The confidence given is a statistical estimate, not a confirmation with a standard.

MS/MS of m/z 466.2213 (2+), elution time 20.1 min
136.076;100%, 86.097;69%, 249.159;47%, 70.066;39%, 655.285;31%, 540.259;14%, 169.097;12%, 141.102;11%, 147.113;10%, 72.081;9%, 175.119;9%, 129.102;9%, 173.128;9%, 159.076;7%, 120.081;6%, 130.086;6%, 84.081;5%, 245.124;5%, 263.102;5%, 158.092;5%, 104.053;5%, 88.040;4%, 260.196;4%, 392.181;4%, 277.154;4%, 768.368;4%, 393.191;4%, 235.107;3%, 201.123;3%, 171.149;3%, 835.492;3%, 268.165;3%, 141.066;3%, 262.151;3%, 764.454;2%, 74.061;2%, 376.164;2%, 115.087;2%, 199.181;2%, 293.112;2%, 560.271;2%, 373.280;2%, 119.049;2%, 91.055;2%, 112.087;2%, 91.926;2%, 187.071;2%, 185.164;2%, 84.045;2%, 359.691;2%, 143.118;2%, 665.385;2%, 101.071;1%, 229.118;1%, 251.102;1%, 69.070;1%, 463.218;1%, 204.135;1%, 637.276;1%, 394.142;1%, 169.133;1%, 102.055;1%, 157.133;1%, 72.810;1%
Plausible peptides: {"YIDFMSR": "99%"}
Modified residues: none | Elemental formula: C42H62N10O12S | Share of listed intensity explained: 66% | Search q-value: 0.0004 | Protein: M18 family aminopeptidase (TEPIRE1_0155, U4QBN8) | Residues: 35-41 | Neutral mass: 930.428 Da
Fragment annotation: 86.097 is imm. L/I; 88.040 is imm. D; 104.053 is imm. M; 112.087 is imm. R-NH3; 120.081 is imm. F; 136.076 is imm. Y; 158.092 is y1-NH3+; 175.119 is y1+; 201.123 is ID-CO internal; 229.118 is ID internal; 235.107 is DF-CO internal; 245.124 is y2-NH3+; 249.159 is a2+; 262.151 is y2+; 263.102 is DF internal; 277.154 is b2+; 376.164 is y3-NH3+; 392.181 is b3+; 393.191 is y3+; 394.142 is DFM internal; 540.259 is y4+; 637.276 is y5-H2O+; 655.285 is y5+; 768.368 is y6+

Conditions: Conditions of this sample: organism: SEM1b microbial consortium (Ruminiclostridium thermocellum, Coprothermobacter proteolyticus, Methanothermobacter thermautotrophicus and others); material: cells from culture; medium: spruce cellulose medium; time: 18 h. Enzyme used for proteolysis: trypsin. MS instrument: Q Exactive | fragmentation: HCD.